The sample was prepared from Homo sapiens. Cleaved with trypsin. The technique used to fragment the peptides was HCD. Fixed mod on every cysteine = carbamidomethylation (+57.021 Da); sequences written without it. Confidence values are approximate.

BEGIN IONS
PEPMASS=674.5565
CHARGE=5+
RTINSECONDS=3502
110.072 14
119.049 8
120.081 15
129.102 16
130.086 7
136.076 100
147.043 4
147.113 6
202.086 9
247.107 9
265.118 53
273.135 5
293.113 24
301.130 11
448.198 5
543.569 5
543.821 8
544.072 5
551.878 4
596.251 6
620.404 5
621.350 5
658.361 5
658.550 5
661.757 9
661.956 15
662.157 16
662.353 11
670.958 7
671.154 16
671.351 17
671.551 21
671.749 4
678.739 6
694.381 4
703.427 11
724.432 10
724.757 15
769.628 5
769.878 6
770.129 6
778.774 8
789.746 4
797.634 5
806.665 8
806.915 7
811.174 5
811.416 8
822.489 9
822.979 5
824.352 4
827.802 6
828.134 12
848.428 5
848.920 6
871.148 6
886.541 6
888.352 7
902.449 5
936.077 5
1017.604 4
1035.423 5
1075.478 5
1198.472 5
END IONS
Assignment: M[Oxidation]RYEYEFYHYVKEQFHLLKRKFGLK
Confidence: highly likely
Mods: oxidation on M1
Elemental formula: C161H234N40O38S
Calculated monoisotopic mass: 3367.7328 Da
Mass error: +3.9 ppm
Intensity explained: 58%
Source protein: Uronyl 2-sulfotransferase (UST, Q9Y2C2)
Residues: 341-365
Species: Homo sapiens
Stretches of unproven order: M1-E4, Y5-E6, E13-F15, L17-L24
Fragment assignments:
y1	147.11
y9^2+	551.88
y10^2+	620.40
y13^2+	822.49
y14^2+	886.54
y15^2+	936.08
y16^2+	1017.60
y16^3+	678.74
y17^3+	724.43
y18^3+	778.77
y19^3+	827.80
b4	596.25
b6	888.35
b7	1035.42
b8	1198.47
y1-18	129.10
y1-17	130.09
b6-64	824.35
prec-64^5+	661.76
prec-18^5+	670.96
prec-17^5+	671.15
int. FYH	448.20
immonium H	110.07
immonium F	120.08
immonium Y	136.08
prec-64^5+ isotope	661.96
prec-64^5+ 2nd isotope	662.16
prec-64^5+ 3rd isotope	662.35
prec-17^5+ isotope	671.35
prec-17^5+ 2nd isotope	671.55
prec-17^5+ 3rd isotope	671.75
y19^3+ isotope	828.13